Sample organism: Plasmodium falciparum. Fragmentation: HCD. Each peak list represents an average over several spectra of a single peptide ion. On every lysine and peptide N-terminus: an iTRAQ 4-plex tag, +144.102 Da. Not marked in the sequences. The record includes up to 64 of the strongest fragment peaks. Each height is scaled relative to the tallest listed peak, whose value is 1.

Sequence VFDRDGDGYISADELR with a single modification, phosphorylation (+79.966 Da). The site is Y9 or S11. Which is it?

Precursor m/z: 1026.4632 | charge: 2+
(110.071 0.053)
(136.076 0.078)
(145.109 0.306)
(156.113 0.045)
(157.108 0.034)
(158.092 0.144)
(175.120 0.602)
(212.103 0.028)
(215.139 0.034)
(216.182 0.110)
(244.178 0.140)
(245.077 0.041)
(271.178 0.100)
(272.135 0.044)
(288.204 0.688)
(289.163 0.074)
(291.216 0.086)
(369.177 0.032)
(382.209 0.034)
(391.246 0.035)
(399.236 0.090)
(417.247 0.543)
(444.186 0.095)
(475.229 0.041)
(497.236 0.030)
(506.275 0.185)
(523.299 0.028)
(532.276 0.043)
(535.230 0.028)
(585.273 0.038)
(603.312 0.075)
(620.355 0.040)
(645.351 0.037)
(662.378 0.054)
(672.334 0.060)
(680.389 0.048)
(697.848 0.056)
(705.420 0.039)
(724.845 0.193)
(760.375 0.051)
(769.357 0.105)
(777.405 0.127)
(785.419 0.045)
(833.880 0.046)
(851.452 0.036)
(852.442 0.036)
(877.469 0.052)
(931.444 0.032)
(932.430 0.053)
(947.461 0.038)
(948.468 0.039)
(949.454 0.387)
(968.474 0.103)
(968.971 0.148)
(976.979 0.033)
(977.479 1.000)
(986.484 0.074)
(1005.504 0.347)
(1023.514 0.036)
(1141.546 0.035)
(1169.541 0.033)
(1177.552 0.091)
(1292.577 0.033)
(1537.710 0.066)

Supporting ion data: b9 2+ at 585.273 and b9 at 1169.541. Fit: S11, not Y9. Site assignment: S11 (VFDRDGDGYIS(+79.97)ADELR).

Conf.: 99%
Ions assigned:
136.08 → imm(Y)
145.11 → whole tag
157.11 → y1-H2O
158.09 → y1-NH3
175.12 → y1
216.18 → a1
244.18 → b1
245.08 → internal-DE
271.18 → y2-NH3
272.14 → internal-DR
288.20 → y2
391.25 → b2
399.24 → y3-H2O
417.25 → y3
444.19 → internal-DRDG
506.28 → b3
532.28 → y4
585.27 → b9 2+
603.31 → y5
645.35 → b4-NH3
662.38 → b4
672.33 → y6-H3PO4
724.85 → y13-H3PO4 2+
760.38 → b5-NH3
769.36 → b13-H3PO4 2+
777.41 → b5
785.42 → y7-H3PO4
833.88 → b14-H3PO4 2+
931.44 → b7-H2O
932.43 → b7-NH3
949.45 → b7
977.48 → p-H3PO4 2+
1005.50 → y9-H3PO4
1141.55 → a9
1169.54 → b9
1177.55 → y11-H3PO4
1292.58 → y12-H3PO4
1537.71 → b13-H3PO4